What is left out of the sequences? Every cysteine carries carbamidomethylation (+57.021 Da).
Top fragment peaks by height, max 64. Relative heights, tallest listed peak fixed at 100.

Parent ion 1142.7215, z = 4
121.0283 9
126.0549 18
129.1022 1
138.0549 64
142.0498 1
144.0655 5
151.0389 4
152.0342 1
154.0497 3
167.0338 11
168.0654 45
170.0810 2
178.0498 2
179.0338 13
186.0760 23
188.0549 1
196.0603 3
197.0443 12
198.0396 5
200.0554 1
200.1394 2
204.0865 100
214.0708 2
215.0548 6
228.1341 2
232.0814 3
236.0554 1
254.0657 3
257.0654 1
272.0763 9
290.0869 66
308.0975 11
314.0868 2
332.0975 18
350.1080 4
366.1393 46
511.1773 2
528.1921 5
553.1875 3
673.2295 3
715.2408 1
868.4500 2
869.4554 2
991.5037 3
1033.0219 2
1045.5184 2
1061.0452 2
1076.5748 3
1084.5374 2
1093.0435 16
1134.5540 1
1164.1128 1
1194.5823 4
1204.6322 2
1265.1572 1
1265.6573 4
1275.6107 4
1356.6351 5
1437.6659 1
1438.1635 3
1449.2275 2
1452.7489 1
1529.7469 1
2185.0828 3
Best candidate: no reliable match

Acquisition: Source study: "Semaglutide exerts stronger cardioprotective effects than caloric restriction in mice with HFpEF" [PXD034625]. Biological source: Mus musculus. Sample details: material: blood plasma. The peptides result from digestion with trypsin. Fragmentation method: HCD.